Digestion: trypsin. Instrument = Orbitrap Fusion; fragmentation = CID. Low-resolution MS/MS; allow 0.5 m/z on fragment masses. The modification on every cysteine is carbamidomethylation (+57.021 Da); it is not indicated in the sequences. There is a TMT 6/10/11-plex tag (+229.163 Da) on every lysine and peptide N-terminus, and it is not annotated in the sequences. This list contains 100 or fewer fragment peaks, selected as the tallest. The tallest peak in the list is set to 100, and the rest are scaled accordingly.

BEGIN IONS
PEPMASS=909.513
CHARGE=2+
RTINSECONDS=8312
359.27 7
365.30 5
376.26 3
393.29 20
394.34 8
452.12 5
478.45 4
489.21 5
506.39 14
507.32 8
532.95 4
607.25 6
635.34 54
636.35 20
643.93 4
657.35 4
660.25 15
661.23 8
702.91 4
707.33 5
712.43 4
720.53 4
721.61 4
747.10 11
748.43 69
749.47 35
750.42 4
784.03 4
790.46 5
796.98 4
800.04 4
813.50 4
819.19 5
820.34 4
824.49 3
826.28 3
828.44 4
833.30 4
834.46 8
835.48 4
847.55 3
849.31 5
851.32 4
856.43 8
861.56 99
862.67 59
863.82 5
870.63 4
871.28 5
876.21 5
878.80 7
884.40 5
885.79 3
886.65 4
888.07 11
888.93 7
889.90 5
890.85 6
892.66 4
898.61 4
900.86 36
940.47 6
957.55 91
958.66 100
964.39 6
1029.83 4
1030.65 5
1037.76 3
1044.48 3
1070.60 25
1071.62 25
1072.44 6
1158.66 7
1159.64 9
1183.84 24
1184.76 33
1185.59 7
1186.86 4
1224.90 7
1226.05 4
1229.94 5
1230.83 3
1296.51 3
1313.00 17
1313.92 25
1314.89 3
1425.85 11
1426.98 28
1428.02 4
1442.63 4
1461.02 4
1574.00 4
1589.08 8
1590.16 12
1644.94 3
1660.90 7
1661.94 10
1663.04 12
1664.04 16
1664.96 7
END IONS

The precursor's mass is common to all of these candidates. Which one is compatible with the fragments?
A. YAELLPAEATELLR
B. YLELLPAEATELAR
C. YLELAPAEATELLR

(B)

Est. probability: 99%
Assigned peaks:
y3 359.27
a1 365.30
b1 393.29
a2 478.45
b2 506.39
b3 635.34
b3 M+1 636.35
y6 660.25
y6 M+1 661.23
a4 720.53
b4 748.43
b4 M+1 749.47
b5 861.56
b5 M+1 862.67
precursor-H2O 2+ 900.86
y9 957.55
b6 958.66
y10 1070.60
b8 1158.66
y11 1183.84
y13 1425.85